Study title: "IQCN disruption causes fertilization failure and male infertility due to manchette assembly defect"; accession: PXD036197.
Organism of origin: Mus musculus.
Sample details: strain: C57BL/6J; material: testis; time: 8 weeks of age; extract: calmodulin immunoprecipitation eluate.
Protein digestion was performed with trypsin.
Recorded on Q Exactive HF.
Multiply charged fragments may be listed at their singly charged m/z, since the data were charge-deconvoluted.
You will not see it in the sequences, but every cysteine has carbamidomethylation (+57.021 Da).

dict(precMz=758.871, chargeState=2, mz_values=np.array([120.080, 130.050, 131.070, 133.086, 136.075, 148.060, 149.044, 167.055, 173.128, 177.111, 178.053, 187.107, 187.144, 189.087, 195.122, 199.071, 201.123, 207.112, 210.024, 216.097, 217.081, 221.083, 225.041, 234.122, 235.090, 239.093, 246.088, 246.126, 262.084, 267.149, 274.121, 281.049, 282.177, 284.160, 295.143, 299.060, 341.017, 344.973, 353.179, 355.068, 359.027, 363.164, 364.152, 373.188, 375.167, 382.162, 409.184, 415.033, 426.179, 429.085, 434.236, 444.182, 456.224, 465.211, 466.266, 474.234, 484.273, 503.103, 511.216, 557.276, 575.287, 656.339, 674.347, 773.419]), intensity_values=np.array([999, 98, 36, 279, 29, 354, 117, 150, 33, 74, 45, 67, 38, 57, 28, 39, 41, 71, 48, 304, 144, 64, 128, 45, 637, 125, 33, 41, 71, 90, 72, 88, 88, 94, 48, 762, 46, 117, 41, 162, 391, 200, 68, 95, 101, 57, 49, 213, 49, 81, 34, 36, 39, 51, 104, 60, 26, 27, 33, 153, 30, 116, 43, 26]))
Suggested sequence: VSLTCLVTNFFSE (0.99)
Mods: only the fixed ones | Molecular formula: C68H105N15O22S | Calculated mass: 1515.7279 Da | Intensity explained: 41% | Neutral mass: 1515.727 Da | Residues the ladder does not order: V1-S2, L3-L6, T8-F10
Peak annotations: 148.060 [y(1)], 235.090 [y(2)], 382.162 [y(3)], 187.107 [b(2)], 674.347 [b(6)], 773.419 [b(7)], 130.050 [y(1)-H2O], 217.081 [y(2)-H2O], 364.152 [y(3)-H2O], 511.216 [y(4)-H2O], 282.177 [b(3)-H2O], 656.339 [b(6)-H2O], 363.164 [internal TNF], 373.188 [internal CLV], 375.167 [internal LTC], 409.184 [internal NFF], 474.234 [internal TCLV], 120.080 [F immonium]